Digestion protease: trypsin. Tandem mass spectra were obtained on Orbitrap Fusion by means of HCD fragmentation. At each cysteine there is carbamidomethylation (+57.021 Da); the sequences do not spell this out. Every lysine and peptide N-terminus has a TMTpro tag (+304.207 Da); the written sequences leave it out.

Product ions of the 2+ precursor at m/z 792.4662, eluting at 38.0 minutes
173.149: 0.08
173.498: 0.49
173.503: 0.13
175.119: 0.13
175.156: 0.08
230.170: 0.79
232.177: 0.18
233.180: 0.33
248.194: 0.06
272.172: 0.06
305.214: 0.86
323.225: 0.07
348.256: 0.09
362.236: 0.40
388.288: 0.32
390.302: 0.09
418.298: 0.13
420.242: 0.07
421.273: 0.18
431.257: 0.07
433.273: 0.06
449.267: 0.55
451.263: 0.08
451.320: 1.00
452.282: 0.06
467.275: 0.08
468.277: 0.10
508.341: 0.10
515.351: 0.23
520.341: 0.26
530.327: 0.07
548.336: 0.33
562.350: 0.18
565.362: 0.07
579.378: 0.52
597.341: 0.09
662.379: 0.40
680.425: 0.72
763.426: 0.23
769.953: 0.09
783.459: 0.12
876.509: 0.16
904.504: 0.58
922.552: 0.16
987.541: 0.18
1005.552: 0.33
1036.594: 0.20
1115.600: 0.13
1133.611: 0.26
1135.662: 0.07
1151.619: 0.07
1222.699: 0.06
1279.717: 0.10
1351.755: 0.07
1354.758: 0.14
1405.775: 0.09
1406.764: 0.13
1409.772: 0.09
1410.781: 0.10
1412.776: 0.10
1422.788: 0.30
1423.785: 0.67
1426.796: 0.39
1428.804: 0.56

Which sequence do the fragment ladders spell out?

The precursor's neutral mass is 1582.918 Da, given m/z 792.4662 and charge 2+.

With water plus a proton (19.018) as the starting point, the y ladder from the C-terminus reads:
y1 451.320: +432.302 = K(+304.21)
y2 579.378: +128.058 = Q
y3 680.425: +101.047 = T
y5 922.552: +242.127 = perhaps E + L/I (order unknown)
y6 1036.594: +114.042 = N
y7 1135.662: +99.068 = V
y8 1222.699: +87.037 = S
From the final y ion to the whole peptide (MH+): 361.23 = G with the terminal +304.21

The b series goes from the N-terminus, and its starting value is a proton (1.007):
b1 362.236: +361.229 = G with the terminal +304.21
b2 449.267: +87.031 = S
b3 548.336: +99.069 = V
b4 662.379: +114.043 = N
b6 904.504: +242.125 = perhaps E + L/I (order unknown)
b7 1005.552: +101.048 = T
b8 1133.611: +128.059 = Q
From the final b ion to the full peptide (MH+, water subtracted): 432.30 = K(+304.21)

Putting the steps together: GSVN<gap 242.125>TQK. This is not a full sequence.

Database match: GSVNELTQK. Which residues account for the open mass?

EL weighs 242.127, for the gap of 242.125.
The whole peptide comes to 1582.918 Da, against 1582.918 measured.

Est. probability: 0.99
What each peak is: 305.214: cleaved tag, 362.236: b1, 421.273: a2, 431.257: b2-H2O, 449.267: b2, 451.320: y1, 520.341: a3, 530.327: b3-H2O, 548.336: b3, 562.350: y2-NH3, 579.378: y2, 662.379: b4, 680.425: y3, 783.459: precursor-H2O(2+), 876.509: a6, 904.504: b6, 922.552: y5, 987.541: b7-H2O, 1005.552: b7, 1036.594: y6, 1115.600: b8-H2O, 1133.611: b8, 1135.662: y7, 1222.699: y8